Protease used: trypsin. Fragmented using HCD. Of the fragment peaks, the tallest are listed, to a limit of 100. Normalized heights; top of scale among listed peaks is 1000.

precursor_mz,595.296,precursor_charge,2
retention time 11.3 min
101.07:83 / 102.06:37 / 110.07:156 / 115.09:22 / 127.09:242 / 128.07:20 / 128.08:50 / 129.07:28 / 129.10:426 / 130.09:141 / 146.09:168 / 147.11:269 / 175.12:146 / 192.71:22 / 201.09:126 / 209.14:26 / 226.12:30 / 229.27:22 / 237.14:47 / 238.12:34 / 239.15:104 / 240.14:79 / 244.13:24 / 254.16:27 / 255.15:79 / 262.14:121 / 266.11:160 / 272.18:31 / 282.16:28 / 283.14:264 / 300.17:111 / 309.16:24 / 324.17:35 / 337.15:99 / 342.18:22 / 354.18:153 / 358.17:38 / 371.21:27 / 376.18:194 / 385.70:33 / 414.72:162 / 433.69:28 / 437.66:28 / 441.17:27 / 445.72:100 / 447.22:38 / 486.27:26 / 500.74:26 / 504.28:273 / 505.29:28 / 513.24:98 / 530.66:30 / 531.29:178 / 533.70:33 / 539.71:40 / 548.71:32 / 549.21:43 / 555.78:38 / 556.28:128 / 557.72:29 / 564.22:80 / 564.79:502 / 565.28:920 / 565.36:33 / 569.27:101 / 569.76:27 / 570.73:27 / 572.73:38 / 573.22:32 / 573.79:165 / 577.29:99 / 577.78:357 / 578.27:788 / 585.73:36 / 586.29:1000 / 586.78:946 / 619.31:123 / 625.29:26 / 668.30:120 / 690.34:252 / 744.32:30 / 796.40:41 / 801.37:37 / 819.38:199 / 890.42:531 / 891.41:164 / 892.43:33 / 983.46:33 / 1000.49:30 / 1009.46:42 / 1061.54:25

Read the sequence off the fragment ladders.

Precursor at m/z 595.296 and 2+, hence neutral mass 1188.577 Da.

For the y series, read from the C-terminus and start from water plus a proton (19.018):
y1 147.11: +128.09 = K
y2 262.14: +115.03 = D
y3 376.18: +114.04 = N
y4 504.28: +128.10 = K
y5 619.31: +115.03 = D
y6 690.34: +71.03 = A
y7 819.38: +129.04 = E
y8 890.42: +71.04 = A
Subtract the last y ion from the whole peptide (MH+): 299.16 = maybe L/I + W; order not shown

b ladder (N-terminus first), start = proton (1.007):
b2 300.17: +299.16 = maybe L/I + W; order not shown
b3 371.21: +71.04 = A

What the steps support is (299.16 Da)AEADKNDK; they leave the rest open.

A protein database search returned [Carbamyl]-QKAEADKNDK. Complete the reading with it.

299.16: [Carbamyl]-QK, 299.159 by calculation
Its calculated mass is 1188.573 Da, and the precursor gives 1188.577.

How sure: 99%
Ions assigned: 586.29: parent-H2O++ | 586.78: parent-NH3++ | 890.42: y8 | 129.10: y1-H2O | 504.28: y4 | 147.11: y1 | 283.14: b2-NH3 | 690.34: y6 | 819.38: y7 | 376.18: y3 | 354.18: b3-NH3 | 130.09: y1-NH3 | 201.09: internal AE | 619.31: y5 | 262.14: y2 | 668.30: b6-H2O | 300.17: b2 | 445.72: y8++ | 513.24: b9-H2O++ | 101.07: immonium Q | 796.40: b7-H2O | 358.17: y3-H2O | 801.37: y7-H2O | 102.06: immonium E | 272.18: a2 | 282.16: b2-H2O | 371.21: b3 | 486.27: y4-H2O | 244.13: y2-H2O